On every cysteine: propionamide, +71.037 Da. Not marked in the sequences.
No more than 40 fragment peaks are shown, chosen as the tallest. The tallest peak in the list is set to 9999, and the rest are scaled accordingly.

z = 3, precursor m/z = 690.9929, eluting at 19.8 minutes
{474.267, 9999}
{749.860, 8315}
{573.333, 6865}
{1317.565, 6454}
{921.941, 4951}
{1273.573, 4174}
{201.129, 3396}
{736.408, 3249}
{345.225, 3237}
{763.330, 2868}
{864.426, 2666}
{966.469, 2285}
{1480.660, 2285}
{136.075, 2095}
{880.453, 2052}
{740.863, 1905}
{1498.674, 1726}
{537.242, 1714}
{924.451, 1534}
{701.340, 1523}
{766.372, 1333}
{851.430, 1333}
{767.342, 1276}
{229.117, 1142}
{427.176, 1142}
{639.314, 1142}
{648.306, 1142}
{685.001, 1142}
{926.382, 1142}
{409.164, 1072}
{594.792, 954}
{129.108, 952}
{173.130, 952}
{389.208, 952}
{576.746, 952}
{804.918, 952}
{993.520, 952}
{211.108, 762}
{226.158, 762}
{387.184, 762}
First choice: EVDTQPKGSYDDYVEGLR
How sure: almost certain, 99%
PTMs: none
Explained intensity: 71%
Neutral mass: 2069.957 Da
Residues whose order the peaks leave open: E1-V2, T4-Q5, G8-Y10, G16-R18
Labelled peaks:
136.075,Y immonium
211.108,b2-H2O+
226.158,internal PK
229.117,b2+
345.225,y3+
427.176,b4-H2O+
474.267,y4+
573.333,y5+
648.306,internal PKGSYD
685.001,precursor-H2O+++
701.340,y12++
736.408,y6+
740.863,y13-H2O++
749.860,y13++
851.430,y7+
864.426,y15++
921.941,y16++
924.451,b9-H2O+
966.469,y8+
1273.573,y11+
1317.565,b12-H2O+

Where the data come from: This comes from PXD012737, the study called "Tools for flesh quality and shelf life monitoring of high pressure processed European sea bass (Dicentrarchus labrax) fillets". Sample organism: Dicentrarchus labrax. Myofibrillar (Tris/DTT/SDS) or sarcoplasmic (Tris) muscle extracts, acrylamide alkylation, short-GeLC in-gel trypsin digestion, C18 cleanup; nanoLC ChromXP C18 45 min gradient, TripleTOF 5600, IDA library of pooled mixture then SWATH per pool. Recorded for this sample: run type: pooled QC. Protease for the digest: trypsin. Instrument for these spectra: TripleTOF 5600.